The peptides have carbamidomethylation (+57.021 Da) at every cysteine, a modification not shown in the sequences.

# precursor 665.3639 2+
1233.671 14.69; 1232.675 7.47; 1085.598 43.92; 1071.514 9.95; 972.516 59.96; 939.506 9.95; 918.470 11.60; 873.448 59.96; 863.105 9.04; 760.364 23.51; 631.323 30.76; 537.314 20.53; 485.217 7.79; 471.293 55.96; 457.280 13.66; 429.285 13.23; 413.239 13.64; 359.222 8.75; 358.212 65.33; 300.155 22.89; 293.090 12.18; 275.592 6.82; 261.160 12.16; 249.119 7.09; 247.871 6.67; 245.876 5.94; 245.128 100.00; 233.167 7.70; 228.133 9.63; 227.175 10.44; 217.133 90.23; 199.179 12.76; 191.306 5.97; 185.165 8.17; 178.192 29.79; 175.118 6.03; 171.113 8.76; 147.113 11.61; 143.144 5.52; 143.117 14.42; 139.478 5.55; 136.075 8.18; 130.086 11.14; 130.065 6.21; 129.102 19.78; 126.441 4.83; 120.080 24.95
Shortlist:
  PFLVLECPNLK	0.99
Modifications: only the fixed ones; Monoisotopic mass: 1328.7162 Da; Share of listed intensity explained: 70%; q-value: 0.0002; Measured neutral mass: 1328.713 Da; Cleavage: one end was not made by the enzyme
Identified fragments: y1 at 147.113; y4 at 471.293; y5 at 631.323; y6 at 760.364; y7 at 873.448; y8 at 972.516; y9 at 1085.598; y10 at 1232.675; b2 at 245.128; b3 at 358.212; b4 at 457.280; y1-H2O at 129.102; y1-NH3 at 130.086; a2 at 217.133; a4 at 429.285; internal NL at 228.133; internal FL-CO at 233.167; internal FL at 261.160; internal CPNL at 485.217; immonium F at 120.080

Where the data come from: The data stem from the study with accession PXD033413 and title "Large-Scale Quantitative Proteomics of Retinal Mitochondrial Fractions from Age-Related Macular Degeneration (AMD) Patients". The sample analysed here came from Homo sapiens. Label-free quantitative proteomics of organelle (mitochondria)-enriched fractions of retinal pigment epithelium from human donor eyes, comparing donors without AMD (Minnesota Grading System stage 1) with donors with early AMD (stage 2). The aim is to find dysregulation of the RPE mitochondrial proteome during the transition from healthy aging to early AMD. The sample: material: retinal pigment epithelium, organelle-enriched fraction; clinical group: early AMD (Minnesota Grading System stage 2). For digestion, trypsin was used. Spectrometer: Orbitrap Fusion Lumos.